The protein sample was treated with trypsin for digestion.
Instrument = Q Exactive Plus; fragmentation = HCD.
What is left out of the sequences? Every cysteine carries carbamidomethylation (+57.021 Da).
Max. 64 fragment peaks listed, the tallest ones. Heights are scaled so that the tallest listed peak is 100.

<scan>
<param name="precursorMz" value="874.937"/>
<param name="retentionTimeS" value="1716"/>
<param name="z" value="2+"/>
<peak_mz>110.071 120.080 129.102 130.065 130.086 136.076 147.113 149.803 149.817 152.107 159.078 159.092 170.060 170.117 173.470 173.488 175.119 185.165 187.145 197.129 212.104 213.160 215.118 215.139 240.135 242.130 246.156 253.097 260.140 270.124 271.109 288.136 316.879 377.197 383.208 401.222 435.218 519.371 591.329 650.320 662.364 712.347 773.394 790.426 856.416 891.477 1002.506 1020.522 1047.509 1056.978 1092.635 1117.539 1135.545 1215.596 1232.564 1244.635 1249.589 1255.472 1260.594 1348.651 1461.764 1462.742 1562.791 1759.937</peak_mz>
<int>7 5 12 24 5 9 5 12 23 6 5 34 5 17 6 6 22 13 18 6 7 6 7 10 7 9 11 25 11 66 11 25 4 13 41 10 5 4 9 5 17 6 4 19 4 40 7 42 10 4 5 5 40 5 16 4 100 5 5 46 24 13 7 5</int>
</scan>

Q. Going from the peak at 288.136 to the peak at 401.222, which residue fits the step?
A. The observed gap, 113.086, agrees with the residue mass of leucine or isoleucine (L/I), 113.084.

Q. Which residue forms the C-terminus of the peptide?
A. Arginine, symbol R.

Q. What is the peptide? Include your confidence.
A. WTLVNDETQAK(hib)MAR
Probability: 0.90

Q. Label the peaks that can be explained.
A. immonium W (159.09), y1 (175.12), int(LV-CO) (185.17), int(TL-CO) (187.15), int(TL-H2O) (197.13), int(LV) (213.16), int(TL) (215.14), y2 (246.16), a2 (260.14), b2-H2O (270.12), b2 (288.14), y3 (377.20), b3-H2O (383.21), b3 (401.22), y4 (591.33), y5 (662.36), y6-NH3 (773.39), y6 (790.43), y7 (891.48), y8-H2O (1002.51), y8 (1020.52), y9-H2O (1117.54), y9 (1135.55), y10-NH3 (1232.56), y10 (1249.59), y11 (1348.65), y12 (1461.76), y13 (1562.79)

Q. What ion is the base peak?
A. That's y10 at m/z 1249.589, in other words the last 10 residues (NDETQAKMAR), charge 1+.

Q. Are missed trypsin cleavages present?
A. No missed cleavages.

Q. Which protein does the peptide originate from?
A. Serine/threonine-protein kinase mTOR (Mtor, Q9JLN9), residues 1501 to 1514.